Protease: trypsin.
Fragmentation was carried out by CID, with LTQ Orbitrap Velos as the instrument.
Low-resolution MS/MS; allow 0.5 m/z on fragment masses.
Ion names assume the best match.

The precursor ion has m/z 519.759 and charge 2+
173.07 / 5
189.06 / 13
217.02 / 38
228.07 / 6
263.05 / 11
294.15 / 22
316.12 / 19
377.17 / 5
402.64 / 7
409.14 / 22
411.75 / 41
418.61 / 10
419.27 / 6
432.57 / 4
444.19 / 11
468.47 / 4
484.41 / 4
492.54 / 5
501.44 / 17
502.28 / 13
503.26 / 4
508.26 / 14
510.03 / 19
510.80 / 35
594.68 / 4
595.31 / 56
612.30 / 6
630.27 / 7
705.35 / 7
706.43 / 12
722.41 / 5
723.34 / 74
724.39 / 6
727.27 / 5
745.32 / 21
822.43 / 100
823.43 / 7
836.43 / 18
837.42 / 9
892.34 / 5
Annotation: a2 = 189.06 | b2 = 217.02 | y2 = 294.15 | b3 = 316.12 | y3 = 409.14 | y7++ = 411.75 | b4 = 444.19 | y4 = 508.26 | parent-H2O++ = 510.80 | y5 = 595.31 | b6-H2O = 612.30 | b6 = 630.27 | y6-H2O = 705.35 | y6 = 723.34 | y6 isotope = 724.39 | b7-H2O = 727.27 | b7 = 745.32 | y7 = 822.43 | y7 isotope = 823.43 | b8 = 892.34
Proposed sequence: SEVQSVDFK (confidence 0.99)
Modified residues: none
Formula: C45H71N11O17
Calculated mass: 1037.5029 Da
Precursor neutral mass: 1037.503 Da
Order not fixed by the main ion series: S1-E2